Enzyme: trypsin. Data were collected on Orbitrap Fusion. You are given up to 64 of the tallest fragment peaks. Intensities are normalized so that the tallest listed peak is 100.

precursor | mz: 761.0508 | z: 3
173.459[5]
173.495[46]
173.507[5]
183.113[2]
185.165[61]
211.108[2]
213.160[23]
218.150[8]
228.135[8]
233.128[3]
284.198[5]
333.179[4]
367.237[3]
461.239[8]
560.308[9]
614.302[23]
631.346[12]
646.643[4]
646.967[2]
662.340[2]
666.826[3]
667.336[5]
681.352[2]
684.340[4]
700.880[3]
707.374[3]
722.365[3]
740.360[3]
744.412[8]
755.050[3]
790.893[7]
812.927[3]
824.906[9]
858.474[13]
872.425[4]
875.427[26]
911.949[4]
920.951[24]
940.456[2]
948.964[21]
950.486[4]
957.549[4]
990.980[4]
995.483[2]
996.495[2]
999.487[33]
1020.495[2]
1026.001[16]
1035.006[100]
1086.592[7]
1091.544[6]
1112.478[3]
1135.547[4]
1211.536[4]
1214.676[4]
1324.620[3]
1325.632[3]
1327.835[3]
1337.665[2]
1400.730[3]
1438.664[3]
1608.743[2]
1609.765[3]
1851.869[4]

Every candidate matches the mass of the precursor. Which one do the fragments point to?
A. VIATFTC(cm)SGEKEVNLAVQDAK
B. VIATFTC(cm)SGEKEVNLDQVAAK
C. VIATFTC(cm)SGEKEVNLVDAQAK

A fits best. Matched ions (b and y): 20 for A, 18 for B and 18 for C.

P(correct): 0.99
Fragment assignments: 1035.01 (y19^2+), 185.17 (a2), 999.49 (y18^2+), 875.43 (y16^2+), 213.16 (b2), 948.96 (y17^2+), 1026.00 (y19-18^2+), 858.47 (y8), 631.35 (y6), 560.31 (y5), 824.91 (y15^2+), 461.24 (y4), 218.15 (y2), 228.14 (NL internal), 1086.59 (y10), 1091.54 (y20^2+), 284.20 (b3), 333.18 (y3), 1214.68 (y11), 990.98 (y18-17^2+), 957.55 (y9), 1325.63 (b12 isotope), 367.24 (b4-18), 1324.62 (b12), 700.88 (y13^2+), 755.05 (precursor-18^3+), 1400.73 (y13), 940.46 (y17-17^2+)